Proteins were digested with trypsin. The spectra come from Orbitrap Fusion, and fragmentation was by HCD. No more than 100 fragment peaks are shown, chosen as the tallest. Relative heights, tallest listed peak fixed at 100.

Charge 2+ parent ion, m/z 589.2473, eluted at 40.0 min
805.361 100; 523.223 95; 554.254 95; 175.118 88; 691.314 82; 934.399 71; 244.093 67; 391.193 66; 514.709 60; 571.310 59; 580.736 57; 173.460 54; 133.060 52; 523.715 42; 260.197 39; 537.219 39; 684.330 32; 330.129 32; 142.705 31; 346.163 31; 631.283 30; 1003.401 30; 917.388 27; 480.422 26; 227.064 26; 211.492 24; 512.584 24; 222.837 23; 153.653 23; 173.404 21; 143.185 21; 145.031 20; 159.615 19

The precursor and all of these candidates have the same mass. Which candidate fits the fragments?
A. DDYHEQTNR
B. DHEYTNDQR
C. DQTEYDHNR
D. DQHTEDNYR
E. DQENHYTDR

Answer: E
b and y ions matched to peaks: 1 for A, 1 for B, 3 for C, 3 for D and 8 for E.

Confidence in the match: very high, 99%
What each peak is: y6 (805.361); y8-NH3++ (523.223); y4 (554.254); y1 (175.118); y5 (691.314); y7 (934.399); b2 (244.093); y3 (391.193); parent-NH3++ (580.736); y5++ (346.163); b2-NH3 (227.064)